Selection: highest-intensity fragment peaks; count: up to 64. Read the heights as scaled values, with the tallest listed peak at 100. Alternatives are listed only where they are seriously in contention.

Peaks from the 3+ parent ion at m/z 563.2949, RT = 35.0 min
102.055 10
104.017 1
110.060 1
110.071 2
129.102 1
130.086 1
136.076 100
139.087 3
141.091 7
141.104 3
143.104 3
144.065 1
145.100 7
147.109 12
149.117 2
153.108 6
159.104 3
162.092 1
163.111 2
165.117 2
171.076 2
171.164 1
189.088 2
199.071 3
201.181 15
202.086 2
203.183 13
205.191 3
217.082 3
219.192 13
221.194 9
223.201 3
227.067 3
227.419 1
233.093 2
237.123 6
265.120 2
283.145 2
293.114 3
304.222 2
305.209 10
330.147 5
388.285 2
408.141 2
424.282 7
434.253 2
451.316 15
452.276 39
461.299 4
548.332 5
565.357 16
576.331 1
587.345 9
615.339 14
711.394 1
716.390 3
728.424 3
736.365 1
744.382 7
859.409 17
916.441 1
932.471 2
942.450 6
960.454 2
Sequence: [iTRAQ8plex]-FYEDTYNK[iTRAQ8plex], 99%
Bonds covered: 7 of 7 | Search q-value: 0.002 | Source protein: CD9 antigen (CD9, A0A8C2NF45) | Residues whose order the peaks leave open: none
Identified fragments:
102.055 10 immonium E
104.017 1 n/a
110.060 1 n/a
110.071 2 n/a
129.102 1 n/a
130.086 1 n/a
136.076 100 immonium Y
139.087 3 n/a
141.091 7 n/a
141.104 3 n/a
143.104 3 n/a
144.065 1 n/a
145.100 7 n/a
147.109 12 n/a
149.117 2 n/a
153.108 6 n/a
159.104 3 n/a
162.092 1 n/a
163.111 2 n/a
165.117 2 n/a
171.076 2 n/a
171.164 1 n/a
189.088 2 internal DT-28
199.071 3 internal DT-18
201.181 15 n/a
202.086 2 n/a
203.183 13 n/a
205.191 3 n/a
217.082 3 internal DT
219.192 13 n/a
221.194 9 n/a
223.201 3 n/a
227.067 3 n/a
227.419 1 n/a
233.093 2 n/a
237.123 6 n/a
265.120 2 n/a
283.145 2 n/a
293.114 3 n/a
304.222 2 n/a
305.209 10 whole tag
330.147 5 n/a
388.285 2 n/a
408.141 2 n/a
424.282 7 a1
434.253 2 n/a
451.316 15 y1
452.276 39 b1
461.299 4 n/a
548.332 5 y2-17
565.357 16 y2
576.331 1 n/a
587.345 9 a2
615.339 14 b2
711.394 1 y3-17
716.390 3 a3
728.424 3 y3
736.365 1 n/a
744.382 7 b3
859.409 17 b4
916.441 1 n/a
932.471 2 n/a
942.450 6 b5-18
960.454 2 b5

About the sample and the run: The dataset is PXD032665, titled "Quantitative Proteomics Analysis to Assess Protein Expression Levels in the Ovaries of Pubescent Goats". In terms of species, the sample is from Capra hircus. Sample details: strain: Anhui white goat; material: ovary; itraq mix: prepubertal and pubertal ovaries. The enzyme used for digestion was trypsin. Acquired on Q Exactive HF.